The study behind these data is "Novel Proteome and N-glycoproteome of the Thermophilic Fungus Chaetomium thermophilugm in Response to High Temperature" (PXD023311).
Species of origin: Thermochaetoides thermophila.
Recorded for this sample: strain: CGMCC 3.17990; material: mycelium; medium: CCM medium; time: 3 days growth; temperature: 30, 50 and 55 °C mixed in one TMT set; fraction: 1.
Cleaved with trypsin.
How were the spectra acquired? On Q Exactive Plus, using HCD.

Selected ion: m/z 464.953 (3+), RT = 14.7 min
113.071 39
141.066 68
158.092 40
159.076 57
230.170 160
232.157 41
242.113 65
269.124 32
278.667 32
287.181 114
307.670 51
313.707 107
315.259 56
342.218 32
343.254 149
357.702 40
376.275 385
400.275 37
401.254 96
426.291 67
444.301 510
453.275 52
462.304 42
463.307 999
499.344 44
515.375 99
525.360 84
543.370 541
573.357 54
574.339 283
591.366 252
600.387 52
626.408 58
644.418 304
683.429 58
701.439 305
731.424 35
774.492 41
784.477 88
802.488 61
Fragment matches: 376.28 y1 +K(+229.16), 463.31 y2 +S, 232.16 y2++, 591.37 y3 +Q, 343.25 b1 +(+229.16)-I, 444.30 b2 +T, 543.37 b3 +V, 644.42 b4 +T, 701.44 b5 +G, 802.49 b6 +T, 573.36 y3-H2O, 574.34 y3-NH3, 287.18 y3-H2O++, 731.42 y5-H2O, 426.29 b2-H2O, 525.36 b3-H2O, 626.41 b4-H2O, 683.43 b5-H2O, 784.48 b6-H2O, 315.26 a1, 515.38 a3, 774.49 a6, 141.07 internal TG-H2O, 159.08 internal TG, 230.17 cleaved tag
Candidate peptides:
1. (+229.16)-ITVTGTQSK(+229.16) (99%)
Modified residues: a TMT 6/10/11-plex tag on the N-terminus and a TMT 6/10/11-plex tag on K9
Chemical formula: C55[13C]8H111N13[15N]2O19
Bond coverage: 8 of 8
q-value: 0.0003
Observed mass: 1391.837 Da
Residues the ladder does not order: none